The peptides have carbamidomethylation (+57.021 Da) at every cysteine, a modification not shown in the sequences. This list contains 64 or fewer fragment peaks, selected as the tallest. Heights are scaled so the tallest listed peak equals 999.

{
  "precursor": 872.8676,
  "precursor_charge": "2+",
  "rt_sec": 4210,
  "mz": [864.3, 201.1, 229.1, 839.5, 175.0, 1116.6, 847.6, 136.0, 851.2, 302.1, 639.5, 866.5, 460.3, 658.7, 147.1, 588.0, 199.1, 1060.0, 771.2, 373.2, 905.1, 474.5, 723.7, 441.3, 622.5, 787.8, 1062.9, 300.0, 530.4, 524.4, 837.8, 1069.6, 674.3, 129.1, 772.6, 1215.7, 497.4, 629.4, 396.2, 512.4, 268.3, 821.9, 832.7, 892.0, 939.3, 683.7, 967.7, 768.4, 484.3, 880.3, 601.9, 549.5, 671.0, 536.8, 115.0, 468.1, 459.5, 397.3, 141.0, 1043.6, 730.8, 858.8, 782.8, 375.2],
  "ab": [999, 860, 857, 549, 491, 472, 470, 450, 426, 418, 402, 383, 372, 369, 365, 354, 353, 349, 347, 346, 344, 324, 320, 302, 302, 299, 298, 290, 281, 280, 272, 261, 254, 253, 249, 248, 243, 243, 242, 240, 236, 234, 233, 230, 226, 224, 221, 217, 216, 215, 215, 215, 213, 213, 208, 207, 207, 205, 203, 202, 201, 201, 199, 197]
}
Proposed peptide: DIADDVGGYAEDAYDR (99%)
Elemental formula: C73H105N19O31
Calculated monoisotopic mass: 1743.7224 Da
Matched intensity: 35%
Backbone bonds with an ion: 9 of 15
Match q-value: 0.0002
Matched peaks: 136.0 = imm(Y) | 175.0 = y1 | 201.1 = a2 | 229.1 = b2 | 300.0 = b3 | 512.4 = b5-H2O | 524.4 = y4 | 530.4 = b5 | 629.4 = b6 | 639.5 = y5 | 723.7 = y13++ | 768.4 = y6 | 839.5 = y7 | 864.3 = parent-H2O++ | 1116.6 = y10 | 1215.7 = y11

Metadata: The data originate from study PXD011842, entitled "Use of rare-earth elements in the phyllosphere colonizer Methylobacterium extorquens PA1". Origin (species): Methylorubrum extorquens PA1. Recorded for this sample: strain: PA1; material: bacterial cells. The digesting enzyme was trypsin. Instrument = Orbitrap Fusion; fragmentation = HCD. The fragment scans are low resolution (about ±0.5 m/z).